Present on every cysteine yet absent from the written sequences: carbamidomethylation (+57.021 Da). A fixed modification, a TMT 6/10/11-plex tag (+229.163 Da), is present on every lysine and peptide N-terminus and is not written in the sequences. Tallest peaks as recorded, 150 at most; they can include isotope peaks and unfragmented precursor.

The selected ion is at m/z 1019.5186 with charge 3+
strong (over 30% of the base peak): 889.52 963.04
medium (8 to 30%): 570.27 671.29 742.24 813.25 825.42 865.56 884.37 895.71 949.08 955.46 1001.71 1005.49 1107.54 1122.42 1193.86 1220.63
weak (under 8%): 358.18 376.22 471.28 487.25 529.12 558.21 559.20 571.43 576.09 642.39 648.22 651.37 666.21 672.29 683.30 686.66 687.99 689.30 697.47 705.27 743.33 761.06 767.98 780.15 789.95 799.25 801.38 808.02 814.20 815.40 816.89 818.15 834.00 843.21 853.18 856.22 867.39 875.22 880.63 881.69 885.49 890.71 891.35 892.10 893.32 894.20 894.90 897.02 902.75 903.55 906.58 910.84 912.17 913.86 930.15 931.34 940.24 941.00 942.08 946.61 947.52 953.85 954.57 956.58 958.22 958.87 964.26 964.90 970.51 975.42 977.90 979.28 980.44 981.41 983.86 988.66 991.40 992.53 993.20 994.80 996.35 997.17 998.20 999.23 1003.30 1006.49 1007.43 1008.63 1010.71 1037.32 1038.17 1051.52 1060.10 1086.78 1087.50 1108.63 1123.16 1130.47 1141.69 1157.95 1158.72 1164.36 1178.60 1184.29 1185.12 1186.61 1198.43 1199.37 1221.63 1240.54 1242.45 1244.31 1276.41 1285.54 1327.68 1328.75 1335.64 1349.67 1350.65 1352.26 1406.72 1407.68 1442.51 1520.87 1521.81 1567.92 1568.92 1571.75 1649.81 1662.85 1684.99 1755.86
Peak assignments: 1193.86: b22++, 671.29: y7, 742.24: y8, 955.46: y11, 884.37: y10, 570.27: b4, 865.56: b15++, 1122.42: b20++, 813.25: y9, 1157.95: b21++, 1051.52: b18++, 930.15: b16++, 980.44: b8, 672.29: y7 M+1, 808.02: b14++, 683.30: b5, 1327.68: y14, 1442.51: y15, 487.25: y5, 1198.43: y13, 814.20: y9 M+1, 1285.54: b24++, 885.49: y10 M+1, 571.43: b4 M+1, 1199.37: y13 M+1, 956.58: y11 M+1, 1328.75: y14 M+1
Leading candidate: AGPDLPSLPSHALEDEGWAAAAPSPGSAR (prob. 99%)
Mods: only the fixed ones
Molecular formula: C131[13C]4H207N36[15N]O44
Share of listed intensity explained: 27%
Protein match: Cdc42 effector protein 4 (CDC42EP4, Q9H3Q1)
Position in protein: 269-297
Species: Homo sapiens
Order not shown by the fragments: A1-D4, P6-L8, P9-E14, G17-W18, P23-S24, P25-R29

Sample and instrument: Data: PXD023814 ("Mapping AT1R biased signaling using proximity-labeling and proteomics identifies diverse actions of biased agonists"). The analysed material came from Homo sapiens. Experimental condition: material: cells (streptavidin-enriched proximity-labeled proteins); genotype: doxycycline-inducible AT1R-APEX overexpression; extract: biotin-streptavidin enrichment; method: TMT multiplexed labeling, Orbitrap. Digest: trypsin. Which fragmentation method? CID. Fragments were measured at unit resolution, so match them within 0.5 m/z.